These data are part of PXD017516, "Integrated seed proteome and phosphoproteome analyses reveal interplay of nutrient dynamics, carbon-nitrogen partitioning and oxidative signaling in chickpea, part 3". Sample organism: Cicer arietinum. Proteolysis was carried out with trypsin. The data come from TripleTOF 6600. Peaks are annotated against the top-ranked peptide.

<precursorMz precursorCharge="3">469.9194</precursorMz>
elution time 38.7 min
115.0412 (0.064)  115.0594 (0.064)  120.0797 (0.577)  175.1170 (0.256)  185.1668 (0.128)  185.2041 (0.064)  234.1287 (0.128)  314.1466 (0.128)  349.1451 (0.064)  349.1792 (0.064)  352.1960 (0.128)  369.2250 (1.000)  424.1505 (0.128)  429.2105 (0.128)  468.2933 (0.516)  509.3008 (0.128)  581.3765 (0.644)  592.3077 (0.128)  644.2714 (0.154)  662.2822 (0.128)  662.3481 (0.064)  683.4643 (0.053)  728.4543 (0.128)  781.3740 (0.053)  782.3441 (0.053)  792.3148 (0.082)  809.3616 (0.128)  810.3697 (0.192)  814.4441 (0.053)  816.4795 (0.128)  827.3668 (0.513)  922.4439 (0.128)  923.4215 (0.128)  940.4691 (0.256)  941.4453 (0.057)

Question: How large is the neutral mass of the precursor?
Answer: Multiplying (m/z − 1.00728) by 3 gives a neutral mass of 1406.736 Da.

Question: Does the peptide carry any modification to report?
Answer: Modifications to report: none.

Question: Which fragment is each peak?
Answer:
| m/z | ion |
|---|---|
| 175.1170 | y1+ +R |
| 369.2250 | y3+ +PP |
| 468.2933 | y4+ +V |
| 581.3765 | y5+ +L |
| 728.4543 | y6+ +F |
| 349.1451 | b3+ +FNS |
| 827.3668 | b7+ |
| 940.4691 | b8+ +L |
| 352.1960 | y3-NH3+ |
| 662.2822 | b6-H2O+ |
| 809.3616 | b7-H2O+ |
| 922.4439 | b8-H2O+ |
| 923.4215 | b8-NH3+ |
| 120.0797 | F immonium |

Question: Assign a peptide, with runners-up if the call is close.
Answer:
- FNSPFSFLVPPR (99%)

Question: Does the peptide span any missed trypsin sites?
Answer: The peptide contains none.

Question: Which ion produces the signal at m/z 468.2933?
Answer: That's y4+ at m/z 468.2933, in other words the last 4 residues (VPPR), charge 1+.